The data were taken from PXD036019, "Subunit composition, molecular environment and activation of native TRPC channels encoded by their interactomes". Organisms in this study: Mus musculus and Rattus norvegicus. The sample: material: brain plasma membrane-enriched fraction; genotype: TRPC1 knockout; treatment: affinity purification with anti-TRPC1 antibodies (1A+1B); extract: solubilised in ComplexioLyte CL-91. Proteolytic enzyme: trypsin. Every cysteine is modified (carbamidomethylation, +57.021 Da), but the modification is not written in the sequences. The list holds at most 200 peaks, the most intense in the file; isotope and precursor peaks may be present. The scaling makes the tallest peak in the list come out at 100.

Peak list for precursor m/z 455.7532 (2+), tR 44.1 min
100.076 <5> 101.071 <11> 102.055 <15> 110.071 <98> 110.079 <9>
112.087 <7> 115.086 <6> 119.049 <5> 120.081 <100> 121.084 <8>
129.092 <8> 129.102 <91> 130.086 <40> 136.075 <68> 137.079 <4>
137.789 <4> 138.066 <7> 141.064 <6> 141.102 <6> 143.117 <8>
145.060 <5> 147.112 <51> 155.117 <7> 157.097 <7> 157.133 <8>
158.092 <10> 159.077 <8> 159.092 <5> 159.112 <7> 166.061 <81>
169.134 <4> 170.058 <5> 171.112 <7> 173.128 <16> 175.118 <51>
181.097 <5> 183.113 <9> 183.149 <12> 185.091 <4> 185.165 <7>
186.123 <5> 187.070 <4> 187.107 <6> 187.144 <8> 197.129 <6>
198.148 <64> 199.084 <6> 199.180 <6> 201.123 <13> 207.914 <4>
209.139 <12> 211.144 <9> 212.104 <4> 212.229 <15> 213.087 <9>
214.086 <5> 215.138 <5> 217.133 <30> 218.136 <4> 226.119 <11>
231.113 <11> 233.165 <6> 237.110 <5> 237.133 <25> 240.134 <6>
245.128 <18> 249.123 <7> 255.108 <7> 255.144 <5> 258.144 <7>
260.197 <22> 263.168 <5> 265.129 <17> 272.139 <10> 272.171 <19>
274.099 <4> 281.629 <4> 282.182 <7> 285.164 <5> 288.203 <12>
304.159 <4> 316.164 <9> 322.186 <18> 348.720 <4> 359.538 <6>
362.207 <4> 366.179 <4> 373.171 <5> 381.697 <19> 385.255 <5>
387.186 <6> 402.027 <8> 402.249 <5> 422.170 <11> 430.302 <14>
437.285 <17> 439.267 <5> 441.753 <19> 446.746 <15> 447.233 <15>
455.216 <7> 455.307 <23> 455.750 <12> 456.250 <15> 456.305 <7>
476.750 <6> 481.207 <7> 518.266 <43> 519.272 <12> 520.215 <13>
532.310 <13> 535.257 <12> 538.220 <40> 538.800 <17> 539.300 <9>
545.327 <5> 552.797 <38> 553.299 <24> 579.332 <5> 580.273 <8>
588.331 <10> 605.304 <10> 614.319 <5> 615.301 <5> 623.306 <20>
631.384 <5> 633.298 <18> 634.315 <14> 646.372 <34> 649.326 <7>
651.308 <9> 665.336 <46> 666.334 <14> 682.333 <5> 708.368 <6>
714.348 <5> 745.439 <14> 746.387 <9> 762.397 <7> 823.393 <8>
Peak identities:
110.071: immonium H
129.102: y1-H2O
130.086: y1-NH3
138.066: a1
147.112: y1
166.061: b1
237.133: a2
260.197: y2
265.129: b2
274.099: int TDG
366.179: b3
373.171: int VTDG
387.186: int TDGL
430.302: y4
446.746: parent-H2O(2+)
455.750: parent(2+)
481.207: b4
520.215: b5-H2O
538.220: b5
545.327: y5
623.306: a6
633.298: b6-H2O
646.372: y6
651.308: b6
745.439: y7
746.387: b7-H2O
Best match: (+27.99)-HVTDGLLK - strong, 90%
Formula: C40H67N11O13 | Monoisotopic mass: 909.4920 Da | Precursor mass error: -0.1 ppm | Bond coverage: 7 of 7 | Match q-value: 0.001 | Residues whose order the peaks leave open: none